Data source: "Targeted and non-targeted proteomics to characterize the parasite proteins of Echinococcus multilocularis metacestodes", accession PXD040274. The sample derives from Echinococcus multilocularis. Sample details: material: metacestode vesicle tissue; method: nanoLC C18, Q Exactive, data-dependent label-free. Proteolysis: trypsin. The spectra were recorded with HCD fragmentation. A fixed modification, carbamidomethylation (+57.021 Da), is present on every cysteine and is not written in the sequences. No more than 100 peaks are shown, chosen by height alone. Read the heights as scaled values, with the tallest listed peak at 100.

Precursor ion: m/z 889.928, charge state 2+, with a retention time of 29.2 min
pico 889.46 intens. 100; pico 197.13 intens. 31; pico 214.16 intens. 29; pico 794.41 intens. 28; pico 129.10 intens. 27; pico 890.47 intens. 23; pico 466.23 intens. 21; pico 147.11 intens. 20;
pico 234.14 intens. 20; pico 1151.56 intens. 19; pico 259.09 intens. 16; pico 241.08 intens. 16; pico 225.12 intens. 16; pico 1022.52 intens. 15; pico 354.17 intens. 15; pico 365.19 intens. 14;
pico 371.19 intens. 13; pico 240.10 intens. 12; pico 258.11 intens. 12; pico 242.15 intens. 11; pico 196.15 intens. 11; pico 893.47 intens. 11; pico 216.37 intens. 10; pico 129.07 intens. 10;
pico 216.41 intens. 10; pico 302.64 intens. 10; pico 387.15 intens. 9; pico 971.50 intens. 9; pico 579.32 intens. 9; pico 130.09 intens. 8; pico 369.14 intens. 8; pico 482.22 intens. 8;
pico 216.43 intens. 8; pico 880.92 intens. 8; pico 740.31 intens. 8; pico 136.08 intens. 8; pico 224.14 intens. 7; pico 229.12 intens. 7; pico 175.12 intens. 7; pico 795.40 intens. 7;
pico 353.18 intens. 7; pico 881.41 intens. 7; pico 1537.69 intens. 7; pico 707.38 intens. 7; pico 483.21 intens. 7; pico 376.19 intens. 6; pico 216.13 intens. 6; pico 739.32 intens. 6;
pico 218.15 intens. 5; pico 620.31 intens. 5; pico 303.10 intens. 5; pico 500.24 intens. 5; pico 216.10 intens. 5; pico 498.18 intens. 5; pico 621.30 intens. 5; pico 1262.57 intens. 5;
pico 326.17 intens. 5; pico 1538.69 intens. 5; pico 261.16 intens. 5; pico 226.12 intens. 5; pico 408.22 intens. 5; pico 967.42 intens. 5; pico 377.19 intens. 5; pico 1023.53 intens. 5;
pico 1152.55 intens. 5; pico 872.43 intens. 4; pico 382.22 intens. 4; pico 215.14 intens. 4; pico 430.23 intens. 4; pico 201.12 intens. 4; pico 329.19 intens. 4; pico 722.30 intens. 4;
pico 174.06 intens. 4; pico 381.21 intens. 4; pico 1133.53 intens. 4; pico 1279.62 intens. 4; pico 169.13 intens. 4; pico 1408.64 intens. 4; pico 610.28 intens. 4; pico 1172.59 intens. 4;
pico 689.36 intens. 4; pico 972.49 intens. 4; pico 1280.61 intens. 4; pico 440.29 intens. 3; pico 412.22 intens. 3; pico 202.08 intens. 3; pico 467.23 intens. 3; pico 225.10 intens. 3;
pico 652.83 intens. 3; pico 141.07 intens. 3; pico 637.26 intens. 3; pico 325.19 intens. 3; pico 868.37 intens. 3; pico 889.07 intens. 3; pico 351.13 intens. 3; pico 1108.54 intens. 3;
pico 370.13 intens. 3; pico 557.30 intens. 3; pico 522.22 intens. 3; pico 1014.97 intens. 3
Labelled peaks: 147.11: y1; 234.14: y2; 365.19: y3; 466.23: y4; 579.32: y5; 707.38: y6; 794.41: y7; 893.47: y8; 1022.52: y9; 1151.56: y10; 1279.62: y11; 1408.64: y12; 1537.69: y13; 242.15: b2; 371.19: b3; 500.24: b4; 129.10: y1-18; 130.09: y1-17; 216.13: y2-18; 689.36: y6-18; 1262.57: y11-17; 224.14: b2-18; 225.12: b2-17; 353.18: b3-18; 354.17: b3-17; 482.22: b4-18; 483.21: b4-17; 610.28: b5-18; 739.32: b6-18; 740.31: b6-17; 868.37: b7-18; 967.42: b8-18; 214.16: a2; 880.92: p-18^2; 197.13: internal-LT-18; 201.12: internal-EV-28; 215.14: internal-LT; 216.10: internal-SQ; 229.12: internal-EV; 240.10: internal-EQ-18; 241.08: internal-EE-18; 258.11: internal-EQ; 259.09: internal-EE; 369.14: internal-EEQ-18; 387.15: internal-EEQ; 430.23: internal-SQLT; 467.23: y4 M+1; 795.40: y7 M+1; 1023.53: y9 M+1; 1538.69: y13 M+1
Plausible peptides:
1. QLEEQEEVSQLTMSK: 0.99
Formula: C73H123N19O30S; Bond coverage: 13 of 14; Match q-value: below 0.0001; Taxon: Echinococcus multilocularis